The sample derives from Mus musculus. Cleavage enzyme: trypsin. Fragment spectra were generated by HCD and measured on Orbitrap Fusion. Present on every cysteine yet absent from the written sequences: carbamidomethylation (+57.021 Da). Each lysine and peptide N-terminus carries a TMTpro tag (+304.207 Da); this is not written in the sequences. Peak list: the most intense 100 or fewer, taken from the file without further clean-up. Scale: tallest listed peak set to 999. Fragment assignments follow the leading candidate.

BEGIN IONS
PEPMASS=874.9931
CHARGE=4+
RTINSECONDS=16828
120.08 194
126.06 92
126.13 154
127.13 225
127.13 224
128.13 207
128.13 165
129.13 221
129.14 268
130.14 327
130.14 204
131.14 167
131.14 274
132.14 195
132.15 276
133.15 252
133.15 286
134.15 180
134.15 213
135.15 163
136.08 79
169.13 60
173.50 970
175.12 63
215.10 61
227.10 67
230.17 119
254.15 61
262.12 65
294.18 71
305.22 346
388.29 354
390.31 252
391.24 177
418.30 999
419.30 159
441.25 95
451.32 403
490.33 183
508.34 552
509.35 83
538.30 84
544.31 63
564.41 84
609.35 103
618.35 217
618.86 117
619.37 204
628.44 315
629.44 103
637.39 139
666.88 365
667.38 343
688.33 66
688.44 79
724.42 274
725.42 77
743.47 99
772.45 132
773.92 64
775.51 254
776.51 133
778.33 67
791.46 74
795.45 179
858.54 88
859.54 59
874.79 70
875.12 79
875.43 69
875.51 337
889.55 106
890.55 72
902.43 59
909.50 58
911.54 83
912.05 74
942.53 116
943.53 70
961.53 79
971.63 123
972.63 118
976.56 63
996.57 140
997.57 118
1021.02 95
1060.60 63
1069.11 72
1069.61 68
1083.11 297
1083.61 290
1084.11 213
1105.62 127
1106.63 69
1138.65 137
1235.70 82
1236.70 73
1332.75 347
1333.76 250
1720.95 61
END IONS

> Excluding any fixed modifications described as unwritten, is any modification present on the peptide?
No.

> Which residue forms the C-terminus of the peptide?
K, that is, lysine.

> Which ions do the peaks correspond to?
451.32 y1 | 508.34 y2 | 637.39 y3 | 724.42 y4 | 795.45 y5 | 942.53 y6 | 1138.65 y8 | 1235.70 y9 | 618.35 y9²⁺ | 1332.75 y10 | 666.88 y10²⁺ | 911.54 y12²⁺ | 418.30 b1 | 628.44 b3 | 775.51 b4 | 889.55 b5 | 1105.62 b7 | 1083.11 b14²⁺ | 490.33 y2-H2O | 619.37 y3-H2O | 609.35 y9-H2O²⁺ | 390.31 a1 | 215.10 internal DV | 262.12 internal FN | 294.18 internal PPV | 391.24 internal PPPV | 441.25 internal PPVF | 538.30 internal PPPVF | 688.33 internal PLFNTD | 120.08 F immonium | 305.22 cleaved tag | 126.13 reporter ion | 127.13 reporter ion | 127.13 reporter ion | 128.13 reporter ion | 128.13 reporter ion | 129.13 reporter ion | 129.14 reporter ion | 130.14 reporter ion | 130.14 reporter ion | 131.14 reporter ion | 131.14 reporter ion | 132.14 reporter ion | 132.15 reporter ion | 133.15 reporter ion | 133.15 reporter ion | 134.15 reporter ion | 134.15 reporter ion | 135.15 reporter ion | 419.30 b1 13C | 509.35 y2 13C | 618.86 y9²⁺ 13C | 629.44 b3 13C | 667.38 y10²⁺ 13C | 725.42 y4 13C | 776.51 b4 13C | 890.55 b5 13C | 912.05 y12²⁺ 13C | 943.53 y6 13C | 1083.61 b14²⁺ 13C | 1084.11 b14²⁺ 13C2 | 1106.63 b7 13C | 1236.70 y9 13C | 1333.76 y10 13C

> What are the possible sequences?
IPLFNTDVDNLEGKPPPVFASEGK
Assignment confidence: 99%
Could also be: none